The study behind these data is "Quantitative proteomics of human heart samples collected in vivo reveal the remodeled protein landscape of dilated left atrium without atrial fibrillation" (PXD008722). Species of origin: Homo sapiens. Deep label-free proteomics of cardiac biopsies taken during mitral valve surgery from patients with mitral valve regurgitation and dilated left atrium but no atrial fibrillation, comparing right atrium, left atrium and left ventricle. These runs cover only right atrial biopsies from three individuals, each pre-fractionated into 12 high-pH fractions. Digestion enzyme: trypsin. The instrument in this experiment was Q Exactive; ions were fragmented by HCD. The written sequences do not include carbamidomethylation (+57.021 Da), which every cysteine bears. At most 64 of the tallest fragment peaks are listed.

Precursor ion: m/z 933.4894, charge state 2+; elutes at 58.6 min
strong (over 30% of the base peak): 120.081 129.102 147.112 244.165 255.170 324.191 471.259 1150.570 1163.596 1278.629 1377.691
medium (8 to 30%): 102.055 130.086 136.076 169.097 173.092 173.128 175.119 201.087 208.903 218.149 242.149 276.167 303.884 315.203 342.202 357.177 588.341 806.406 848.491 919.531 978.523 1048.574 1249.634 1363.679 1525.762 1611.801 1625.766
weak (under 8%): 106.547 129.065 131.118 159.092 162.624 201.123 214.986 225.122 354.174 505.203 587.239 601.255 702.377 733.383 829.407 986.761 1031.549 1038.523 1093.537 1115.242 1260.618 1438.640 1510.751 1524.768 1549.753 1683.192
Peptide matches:
- (+27.99)-LLSFVDDEAFIRDVAK, 0.85
- anything else, 0.15
Mods: formylation on the N-terminus
Theoretical neutral mass: 1864.9571 Da
From protein: Glycogen phosphorylase, muscle form (PYGM, P11217)
Residues: 522-537
Measured neutral mass: 1864.964 Da
Order taken from the database: L1-L2, F10-I11, R12-D13
Fragment assignments: y(1) (147.112), y(2) (218.149), y(7) (848.491), y(8) (919.531), y(9) (1048.574), y(10) (1163.596), y(12) (1377.691), y(13) (1524.768), y(14) (1611.801), y(14)^2 (806.406), b(2) (255.170), b(3) (342.202), b(5) (588.341), b(11) (1278.629), b(13) (1549.753), y(1)-H2O (129.102), y(1)-NH3 (130.086), y(2)-NH3 (201.123), y(9)-NH3 (1031.549), b(3)-H2O (324.191), b(4)-H2O (471.259), b(11)-H2O (1260.618), int. EA-CO (173.092), int. EA (201.087), Imm-E (102.055), Imm-F (120.081), y(13) 13C (1525.762)